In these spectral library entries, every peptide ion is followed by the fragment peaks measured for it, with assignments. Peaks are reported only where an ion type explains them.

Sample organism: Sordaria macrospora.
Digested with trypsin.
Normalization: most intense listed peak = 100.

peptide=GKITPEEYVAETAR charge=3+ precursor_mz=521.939
• 136.08;52 imm Y
• 158.09;4 y1-NH3
• 173.09;4 int. TA
• 175.12;18 y1
• 186.12;3 b2
• 227.10;7 int. PE
• 300.16;6 int. VAE
• 347.20;22 y3
• 356.14;9 int. PEE
• 400.26;9 b4
• 476.25;31 y4
• 547.28;100 y5
• 646.35;27 y6
• 737.38;4 b7-H2O
• 755.40;22 b7
• 809.42;7 y7
• 901.45;6 b8-NH3
• 918.46;16 b8
Probability correct: 0.99

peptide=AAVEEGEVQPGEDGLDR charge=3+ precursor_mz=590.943
• 175.12;16 y1
• 242.15;7 b3
• 371.19;4 b4
• 460.25;17 y4
• 575.28;11 y5
• 686.31;14 b7
• 687.30;9 y6-NH3
• 761.34;15 y7
• 858.39;100 y8
Probability correct: 0.99